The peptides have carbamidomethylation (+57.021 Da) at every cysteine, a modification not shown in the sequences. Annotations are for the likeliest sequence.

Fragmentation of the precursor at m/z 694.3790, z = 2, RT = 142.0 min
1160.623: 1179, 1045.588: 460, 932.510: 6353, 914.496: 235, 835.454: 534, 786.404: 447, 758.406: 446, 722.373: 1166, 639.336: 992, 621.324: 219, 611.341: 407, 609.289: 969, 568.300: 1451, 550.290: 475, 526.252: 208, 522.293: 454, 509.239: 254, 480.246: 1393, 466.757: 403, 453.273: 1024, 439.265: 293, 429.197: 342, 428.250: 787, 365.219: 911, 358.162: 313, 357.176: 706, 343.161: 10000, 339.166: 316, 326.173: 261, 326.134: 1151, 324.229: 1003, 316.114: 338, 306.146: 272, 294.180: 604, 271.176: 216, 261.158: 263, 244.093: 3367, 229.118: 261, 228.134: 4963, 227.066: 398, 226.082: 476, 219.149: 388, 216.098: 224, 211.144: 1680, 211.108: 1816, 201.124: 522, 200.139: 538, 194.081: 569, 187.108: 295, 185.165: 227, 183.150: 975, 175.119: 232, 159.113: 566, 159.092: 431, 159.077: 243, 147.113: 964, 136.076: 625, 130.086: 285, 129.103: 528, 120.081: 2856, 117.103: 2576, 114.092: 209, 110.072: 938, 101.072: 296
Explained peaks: 147.113 y1 +K | 294.180 y2 +F | 365.219 y3 +A | 480.246 y4 +D | 609.289 y5 +E | 722.373 y6 +L | 835.454 y7 +L | 932.510 y8 +P | 466.757 y8 2+ | 1045.588 y9 +I | 1160.623 y10 +D | 228.134 b2 +VQ | 343.161 b3 +D | 129.103 y1-H2O | 130.086 y1-NH3 | 914.496 y8-H2O | 211.108 b2-NH3 | 326.134 b3-NH3 | 200.139 a2 | 183.150 internal-IP-CO | 201.124 internal-DI-CO | 211.144 internal-IP | 216.098 internal-QD-CO | 229.118 internal-DI | 244.093 internal-QD | 316.114 internal-EDA | 324.229 internal-IPL | 326.173 internal-DIP | 357.176 internal-QDI | 358.162 internal-LED | 429.197 internal-LEDA | 453.273 internal-PLLE | 568.300 internal-PLLED | 639.336 internal-PLLEDA | 101.072 Imm-Q | 120.081 Imm-F
Best hit: VQDIPLLEDAFK
Confidence: 99%
Modifications: none
Formula: C64H102N14O20
Calculated monoisotopic mass: 1386.7395 Da
Error: +2.9 ppm
Intensity explained: 79%
Bond coverage: 10 of 11
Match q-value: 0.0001
Protein's organism: Caenorhabditis elegans
Observed mass: 1386.743 Da
Order taken from the database: V1-Q2

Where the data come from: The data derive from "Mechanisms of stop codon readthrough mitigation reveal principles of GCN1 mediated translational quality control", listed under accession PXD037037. Organisms in this study: Caenorhabditis elegans and Homo sapiens. Peptides were produced with trypsin as the protease. Recorded with HCD fragmentation (instrument: Q Exactive HF).